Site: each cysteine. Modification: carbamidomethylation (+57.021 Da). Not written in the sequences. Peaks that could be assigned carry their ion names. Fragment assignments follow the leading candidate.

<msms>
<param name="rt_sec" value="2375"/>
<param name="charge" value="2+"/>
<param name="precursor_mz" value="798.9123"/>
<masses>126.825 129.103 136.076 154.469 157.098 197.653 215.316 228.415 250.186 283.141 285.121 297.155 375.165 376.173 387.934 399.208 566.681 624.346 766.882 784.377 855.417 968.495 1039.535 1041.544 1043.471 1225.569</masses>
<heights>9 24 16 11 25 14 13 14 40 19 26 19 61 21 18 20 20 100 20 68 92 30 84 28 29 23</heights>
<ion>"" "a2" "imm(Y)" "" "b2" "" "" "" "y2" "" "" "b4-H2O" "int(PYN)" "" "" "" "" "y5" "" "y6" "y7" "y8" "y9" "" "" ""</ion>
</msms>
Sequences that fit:
* GVTGGSVAIACPYNPK(+6) (90%)
Modified residues: a heavy SILAC label on K16 | Molecular formula: C63[13C]6H111N19O22S | Monoisotopic mass: 1595.8073 Da | Precursor error: +1.7 ppm | Explained intensity: 66% | Source protein: Polymeric immunoglobulin receptor (Pigr, O70570) | Position in protein: 360-375 | Protein's organism: Mus musculus | Order not shown by the fragments: G1-V2, T3-V7, P12-N14, P15-K16

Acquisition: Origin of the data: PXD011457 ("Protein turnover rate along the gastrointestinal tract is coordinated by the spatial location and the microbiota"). Sample species: Mus musculus. Proteolysis was carried out with trypsin. The technique used to fragment the peptides was HCD.